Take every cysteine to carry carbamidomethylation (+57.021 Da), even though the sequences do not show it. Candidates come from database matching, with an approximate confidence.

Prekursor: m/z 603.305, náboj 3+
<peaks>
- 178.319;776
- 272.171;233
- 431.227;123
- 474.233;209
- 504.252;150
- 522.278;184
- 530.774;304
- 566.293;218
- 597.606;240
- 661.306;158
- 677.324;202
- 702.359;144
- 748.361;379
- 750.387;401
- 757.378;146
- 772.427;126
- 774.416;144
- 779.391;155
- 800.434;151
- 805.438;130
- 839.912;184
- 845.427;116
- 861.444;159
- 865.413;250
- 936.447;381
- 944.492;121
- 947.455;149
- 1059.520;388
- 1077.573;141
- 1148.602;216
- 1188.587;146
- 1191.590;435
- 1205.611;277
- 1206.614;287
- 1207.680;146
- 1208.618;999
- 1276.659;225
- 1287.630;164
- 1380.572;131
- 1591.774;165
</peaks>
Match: AYNRLDDVLAQEWSK
Conf.: 99%
Formula: C80H122N22O26
Calculated monoisotopic mass: 1806.8901 Da
Matched intensity: 48%
Backbone bonds with an ion: 10 of 14
Residues whose order the peaks leave open: A1-Y2, N3-R4, L5-D6, E12-W13
Labelled peaks:
mz,ion
431.227,y7^2+
474.233,b8^2+
522.278,c4
530.774,b9^2+
566.293,b10^2+
661.306,z5
677.324,y5
748.361,y6
750.387,c6
779.391,z13^2+
839.912,c14^2+
845.427,z7
861.444,y7
865.413,c7
944.492,z8
947.455,b8
1059.520,z9
1077.573,c9
1148.602,c10
1276.659,c11
1287.630,z11
1591.774,c13

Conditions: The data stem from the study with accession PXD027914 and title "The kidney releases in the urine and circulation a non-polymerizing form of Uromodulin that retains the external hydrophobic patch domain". Enzyme: trypsin. Fragmentation | EThcD.